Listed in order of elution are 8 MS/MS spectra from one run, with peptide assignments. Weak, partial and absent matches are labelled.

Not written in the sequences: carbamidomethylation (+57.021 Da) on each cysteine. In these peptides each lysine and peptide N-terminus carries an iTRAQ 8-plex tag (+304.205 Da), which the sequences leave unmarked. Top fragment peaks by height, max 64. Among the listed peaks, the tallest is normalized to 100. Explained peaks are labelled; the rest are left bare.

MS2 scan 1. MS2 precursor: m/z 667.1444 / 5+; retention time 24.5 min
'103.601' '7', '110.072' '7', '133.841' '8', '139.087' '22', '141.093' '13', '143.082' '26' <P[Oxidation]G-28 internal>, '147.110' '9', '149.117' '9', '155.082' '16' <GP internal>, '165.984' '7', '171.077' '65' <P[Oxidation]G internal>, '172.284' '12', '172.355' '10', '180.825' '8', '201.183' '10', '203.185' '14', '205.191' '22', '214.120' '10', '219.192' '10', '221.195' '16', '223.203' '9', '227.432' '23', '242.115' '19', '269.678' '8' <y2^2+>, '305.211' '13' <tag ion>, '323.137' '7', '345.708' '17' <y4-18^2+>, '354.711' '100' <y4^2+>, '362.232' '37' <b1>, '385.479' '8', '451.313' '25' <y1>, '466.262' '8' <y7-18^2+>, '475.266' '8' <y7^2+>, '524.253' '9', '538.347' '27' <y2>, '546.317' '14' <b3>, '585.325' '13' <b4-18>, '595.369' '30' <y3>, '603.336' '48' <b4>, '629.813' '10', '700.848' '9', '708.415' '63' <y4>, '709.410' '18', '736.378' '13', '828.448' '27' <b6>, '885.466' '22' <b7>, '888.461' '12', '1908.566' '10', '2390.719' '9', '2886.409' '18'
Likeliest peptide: GPSGPQGPSGPP[Oxidation]GP[Oxidation]KGNSGEP[Oxidation]GAP[Oxidation]GSK, unlikely or GPSGPQGP[Oxidation]SGPP[Oxidation]GPKGNSGEP[Oxidation]GAP[Oxidation]GSK, unlikely or GPSGPQGPSGP[Oxidation]P[Oxidation]GPKGNSGEP[Oxidation]GAP[Oxidation]GSK, unlikely

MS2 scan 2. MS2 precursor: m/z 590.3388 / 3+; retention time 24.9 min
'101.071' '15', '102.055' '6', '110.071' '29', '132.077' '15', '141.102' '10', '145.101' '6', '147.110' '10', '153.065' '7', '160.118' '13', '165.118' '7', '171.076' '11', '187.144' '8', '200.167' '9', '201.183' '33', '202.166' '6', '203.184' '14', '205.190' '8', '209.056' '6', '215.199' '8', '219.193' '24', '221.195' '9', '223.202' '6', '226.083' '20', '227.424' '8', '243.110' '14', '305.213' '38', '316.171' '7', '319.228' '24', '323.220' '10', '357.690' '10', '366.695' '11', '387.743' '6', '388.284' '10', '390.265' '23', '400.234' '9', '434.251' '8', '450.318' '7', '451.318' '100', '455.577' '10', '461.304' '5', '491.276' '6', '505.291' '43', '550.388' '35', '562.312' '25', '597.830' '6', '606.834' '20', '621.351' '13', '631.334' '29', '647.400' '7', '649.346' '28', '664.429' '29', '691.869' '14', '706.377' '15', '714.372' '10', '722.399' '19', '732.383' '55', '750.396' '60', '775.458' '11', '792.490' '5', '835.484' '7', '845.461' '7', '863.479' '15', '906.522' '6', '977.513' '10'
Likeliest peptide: none found

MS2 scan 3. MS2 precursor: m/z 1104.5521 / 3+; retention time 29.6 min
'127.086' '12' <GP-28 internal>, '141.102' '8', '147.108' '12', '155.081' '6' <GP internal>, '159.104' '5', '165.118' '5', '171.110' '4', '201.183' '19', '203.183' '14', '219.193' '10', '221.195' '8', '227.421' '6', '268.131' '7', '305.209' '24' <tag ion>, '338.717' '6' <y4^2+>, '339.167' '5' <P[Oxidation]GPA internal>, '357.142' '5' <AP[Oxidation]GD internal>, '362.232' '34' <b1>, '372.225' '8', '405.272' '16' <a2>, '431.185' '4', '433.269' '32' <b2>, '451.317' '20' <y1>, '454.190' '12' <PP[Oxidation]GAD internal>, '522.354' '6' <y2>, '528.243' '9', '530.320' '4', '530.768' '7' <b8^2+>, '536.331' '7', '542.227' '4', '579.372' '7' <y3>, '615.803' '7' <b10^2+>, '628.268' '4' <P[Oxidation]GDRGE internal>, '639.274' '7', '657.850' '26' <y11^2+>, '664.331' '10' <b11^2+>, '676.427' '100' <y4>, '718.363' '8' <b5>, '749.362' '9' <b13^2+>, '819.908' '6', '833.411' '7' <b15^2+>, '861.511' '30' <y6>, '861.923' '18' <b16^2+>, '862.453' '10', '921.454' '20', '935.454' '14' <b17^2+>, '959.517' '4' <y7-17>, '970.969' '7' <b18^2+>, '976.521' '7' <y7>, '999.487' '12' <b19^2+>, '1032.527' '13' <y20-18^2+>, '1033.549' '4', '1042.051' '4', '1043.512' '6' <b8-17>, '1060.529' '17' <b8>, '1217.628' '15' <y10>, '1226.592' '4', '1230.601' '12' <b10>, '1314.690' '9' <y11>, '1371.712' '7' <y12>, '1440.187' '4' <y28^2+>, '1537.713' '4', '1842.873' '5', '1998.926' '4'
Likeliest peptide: GAP[Oxidation]GDRGEP[Oxidation]GPP[Oxidation]GPAGFAGPP[Oxidation]GADGQPGAK, possible

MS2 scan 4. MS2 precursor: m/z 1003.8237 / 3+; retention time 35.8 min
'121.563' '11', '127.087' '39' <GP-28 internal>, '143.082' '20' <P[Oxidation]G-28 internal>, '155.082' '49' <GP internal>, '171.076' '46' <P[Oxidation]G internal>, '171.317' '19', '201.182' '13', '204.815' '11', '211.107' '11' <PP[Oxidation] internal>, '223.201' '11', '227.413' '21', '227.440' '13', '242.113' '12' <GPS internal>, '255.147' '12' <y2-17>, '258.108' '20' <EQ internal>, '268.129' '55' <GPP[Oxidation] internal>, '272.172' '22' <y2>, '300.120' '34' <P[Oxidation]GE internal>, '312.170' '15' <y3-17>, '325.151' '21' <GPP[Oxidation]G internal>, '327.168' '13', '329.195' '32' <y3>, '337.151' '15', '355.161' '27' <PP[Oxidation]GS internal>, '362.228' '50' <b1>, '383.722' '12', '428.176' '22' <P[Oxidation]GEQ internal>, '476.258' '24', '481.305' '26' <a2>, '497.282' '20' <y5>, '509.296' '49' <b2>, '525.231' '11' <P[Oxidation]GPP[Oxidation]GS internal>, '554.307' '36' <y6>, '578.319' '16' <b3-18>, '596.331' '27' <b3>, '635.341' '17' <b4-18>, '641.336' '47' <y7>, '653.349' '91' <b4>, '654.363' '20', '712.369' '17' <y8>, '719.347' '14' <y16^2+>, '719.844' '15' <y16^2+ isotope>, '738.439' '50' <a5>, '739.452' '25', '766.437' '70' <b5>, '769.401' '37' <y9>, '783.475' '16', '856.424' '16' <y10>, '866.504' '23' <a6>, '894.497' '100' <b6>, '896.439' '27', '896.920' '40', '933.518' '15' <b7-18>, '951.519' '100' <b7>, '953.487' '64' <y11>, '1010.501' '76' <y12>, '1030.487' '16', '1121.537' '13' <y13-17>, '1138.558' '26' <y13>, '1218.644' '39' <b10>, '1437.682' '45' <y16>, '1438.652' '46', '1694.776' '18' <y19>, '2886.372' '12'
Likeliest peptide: GFSGLQGPP[Oxidation]GPP[Oxidation]GSP[Oxidation]GEQGPSGASGPAGPR, likely

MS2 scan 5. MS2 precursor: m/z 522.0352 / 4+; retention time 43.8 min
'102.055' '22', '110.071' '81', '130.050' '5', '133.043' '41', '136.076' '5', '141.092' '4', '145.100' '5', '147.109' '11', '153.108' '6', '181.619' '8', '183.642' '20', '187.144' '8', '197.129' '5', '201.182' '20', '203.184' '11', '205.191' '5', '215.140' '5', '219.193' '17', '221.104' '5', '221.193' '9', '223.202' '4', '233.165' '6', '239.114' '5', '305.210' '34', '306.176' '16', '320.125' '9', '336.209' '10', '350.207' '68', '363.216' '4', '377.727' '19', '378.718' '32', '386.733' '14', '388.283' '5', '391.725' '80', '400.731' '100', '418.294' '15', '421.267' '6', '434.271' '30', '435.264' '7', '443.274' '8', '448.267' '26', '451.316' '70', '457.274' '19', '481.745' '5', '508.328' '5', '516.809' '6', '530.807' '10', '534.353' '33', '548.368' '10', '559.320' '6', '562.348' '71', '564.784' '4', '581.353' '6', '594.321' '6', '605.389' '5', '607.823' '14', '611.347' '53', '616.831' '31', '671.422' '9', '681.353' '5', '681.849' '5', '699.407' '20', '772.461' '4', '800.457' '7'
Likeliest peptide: no peptide assigned

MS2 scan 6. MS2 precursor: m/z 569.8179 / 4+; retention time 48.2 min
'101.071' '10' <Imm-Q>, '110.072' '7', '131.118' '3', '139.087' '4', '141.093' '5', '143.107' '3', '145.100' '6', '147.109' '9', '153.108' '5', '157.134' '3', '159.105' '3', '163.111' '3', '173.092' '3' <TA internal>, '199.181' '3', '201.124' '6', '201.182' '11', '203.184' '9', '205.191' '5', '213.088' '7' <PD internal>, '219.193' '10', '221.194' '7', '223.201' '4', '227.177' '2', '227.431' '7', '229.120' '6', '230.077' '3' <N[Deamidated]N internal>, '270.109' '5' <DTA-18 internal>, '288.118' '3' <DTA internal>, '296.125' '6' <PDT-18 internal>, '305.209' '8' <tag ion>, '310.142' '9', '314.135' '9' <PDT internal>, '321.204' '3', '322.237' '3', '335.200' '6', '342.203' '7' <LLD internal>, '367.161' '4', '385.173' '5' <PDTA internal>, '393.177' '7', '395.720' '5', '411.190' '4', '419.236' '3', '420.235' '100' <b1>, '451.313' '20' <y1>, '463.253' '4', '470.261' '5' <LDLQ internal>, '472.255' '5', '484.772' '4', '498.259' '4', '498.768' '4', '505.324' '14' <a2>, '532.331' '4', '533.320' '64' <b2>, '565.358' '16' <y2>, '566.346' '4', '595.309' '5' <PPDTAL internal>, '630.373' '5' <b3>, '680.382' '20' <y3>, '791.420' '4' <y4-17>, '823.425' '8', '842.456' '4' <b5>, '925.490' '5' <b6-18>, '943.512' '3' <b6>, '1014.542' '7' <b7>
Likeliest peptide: DLPPDTALLDLQN[Deamidated]NK, likely or DLPPDTALLDLQNN[Deamidated]K, unlikely

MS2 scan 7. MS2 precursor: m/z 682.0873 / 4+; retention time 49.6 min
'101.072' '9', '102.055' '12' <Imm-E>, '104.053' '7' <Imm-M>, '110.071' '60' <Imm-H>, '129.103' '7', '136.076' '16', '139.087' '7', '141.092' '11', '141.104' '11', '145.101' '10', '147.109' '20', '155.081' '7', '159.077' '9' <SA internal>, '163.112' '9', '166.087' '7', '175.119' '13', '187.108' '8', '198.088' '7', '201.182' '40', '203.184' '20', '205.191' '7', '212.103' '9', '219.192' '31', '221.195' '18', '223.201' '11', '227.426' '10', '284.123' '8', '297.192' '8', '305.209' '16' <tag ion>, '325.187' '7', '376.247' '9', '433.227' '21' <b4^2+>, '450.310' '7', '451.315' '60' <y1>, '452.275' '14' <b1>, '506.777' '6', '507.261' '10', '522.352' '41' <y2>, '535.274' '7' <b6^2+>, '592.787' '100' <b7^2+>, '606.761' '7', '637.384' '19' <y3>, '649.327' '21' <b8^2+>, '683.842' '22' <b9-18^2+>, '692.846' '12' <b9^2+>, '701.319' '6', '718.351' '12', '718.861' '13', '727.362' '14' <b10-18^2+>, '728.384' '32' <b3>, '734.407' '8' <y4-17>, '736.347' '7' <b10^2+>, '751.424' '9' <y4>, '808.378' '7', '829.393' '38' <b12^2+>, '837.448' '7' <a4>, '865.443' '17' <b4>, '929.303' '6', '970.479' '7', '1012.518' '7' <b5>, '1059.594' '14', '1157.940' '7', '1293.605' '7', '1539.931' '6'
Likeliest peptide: FFEHFGDLSSADAVM[Oxidation]NN[Deamidated]AK, probable
Molecular formula: C107[13C]14H181N29[15N]2O38S
Precursor error: -4.2 ppm

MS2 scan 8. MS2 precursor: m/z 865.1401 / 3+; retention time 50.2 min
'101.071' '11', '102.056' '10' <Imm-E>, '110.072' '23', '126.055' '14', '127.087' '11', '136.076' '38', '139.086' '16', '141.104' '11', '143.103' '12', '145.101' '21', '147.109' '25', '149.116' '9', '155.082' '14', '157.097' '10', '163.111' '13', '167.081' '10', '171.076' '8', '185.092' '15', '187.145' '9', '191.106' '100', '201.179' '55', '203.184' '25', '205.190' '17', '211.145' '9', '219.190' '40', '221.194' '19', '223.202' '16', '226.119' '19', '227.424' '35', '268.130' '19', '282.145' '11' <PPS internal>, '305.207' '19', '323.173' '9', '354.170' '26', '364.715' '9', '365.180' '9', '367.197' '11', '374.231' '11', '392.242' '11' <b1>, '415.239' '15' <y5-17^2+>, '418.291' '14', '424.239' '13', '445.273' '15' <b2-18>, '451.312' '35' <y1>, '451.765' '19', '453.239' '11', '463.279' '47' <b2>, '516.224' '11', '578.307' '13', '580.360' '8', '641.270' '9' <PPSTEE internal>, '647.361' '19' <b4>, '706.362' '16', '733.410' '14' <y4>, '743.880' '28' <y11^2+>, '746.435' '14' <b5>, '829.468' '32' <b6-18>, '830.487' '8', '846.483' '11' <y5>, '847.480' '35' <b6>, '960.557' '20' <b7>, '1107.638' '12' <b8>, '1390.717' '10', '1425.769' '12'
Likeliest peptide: SAPSVTLFPPSTEELNAN[Ammonia-loss]K, unlikely or SAPSVTLFPPSTEELN[Ammonia-loss]ANK, unlikely

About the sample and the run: The analysed material came from Capra hircus. Digestion protease: trypsin. Recorded on Q Exactive HF.